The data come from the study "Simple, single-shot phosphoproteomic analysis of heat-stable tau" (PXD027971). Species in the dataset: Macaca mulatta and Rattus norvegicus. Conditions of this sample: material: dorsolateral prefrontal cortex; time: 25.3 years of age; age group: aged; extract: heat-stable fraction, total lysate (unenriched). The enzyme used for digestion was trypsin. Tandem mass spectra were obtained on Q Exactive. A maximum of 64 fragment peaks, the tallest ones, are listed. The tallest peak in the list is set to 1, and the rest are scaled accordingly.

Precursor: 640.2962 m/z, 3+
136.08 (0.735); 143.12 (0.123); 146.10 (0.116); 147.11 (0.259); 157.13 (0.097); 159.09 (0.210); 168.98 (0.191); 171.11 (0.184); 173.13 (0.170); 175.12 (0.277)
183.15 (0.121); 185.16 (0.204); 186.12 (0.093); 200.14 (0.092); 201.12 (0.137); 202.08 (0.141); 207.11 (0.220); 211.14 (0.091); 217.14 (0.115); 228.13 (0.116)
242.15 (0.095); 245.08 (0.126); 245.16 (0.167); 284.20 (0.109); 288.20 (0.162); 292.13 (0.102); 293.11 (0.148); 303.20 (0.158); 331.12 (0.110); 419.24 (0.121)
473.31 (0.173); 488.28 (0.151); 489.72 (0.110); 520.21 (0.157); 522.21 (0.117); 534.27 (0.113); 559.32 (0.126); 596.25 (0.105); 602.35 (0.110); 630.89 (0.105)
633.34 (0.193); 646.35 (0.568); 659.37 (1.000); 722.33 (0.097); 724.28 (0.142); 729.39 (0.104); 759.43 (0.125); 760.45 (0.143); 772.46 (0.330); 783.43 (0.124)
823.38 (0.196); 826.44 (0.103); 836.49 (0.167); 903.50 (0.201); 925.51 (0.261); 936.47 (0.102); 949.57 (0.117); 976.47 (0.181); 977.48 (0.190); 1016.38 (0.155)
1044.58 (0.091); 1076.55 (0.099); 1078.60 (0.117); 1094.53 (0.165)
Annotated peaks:
m/z 147.11: y1
m/z 303.20: y3
m/z 473.31: y5
m/z 602.35: y6
m/z 659.37: y7
m/z 772.46: y8
m/z 903.50: y9
m/z 724.28: b7
m/z 1016.38: b9
m/z 520.21: b5-H2O
m/z 228.13: int GLG
m/z 136.08: immonium Y
Putative peptide: TGYESGEYEMLGEGLGVK
Certainty: 0.90
Mods: none
Matched intensity: 31%
Precursor neutral mass: 1917.867 Da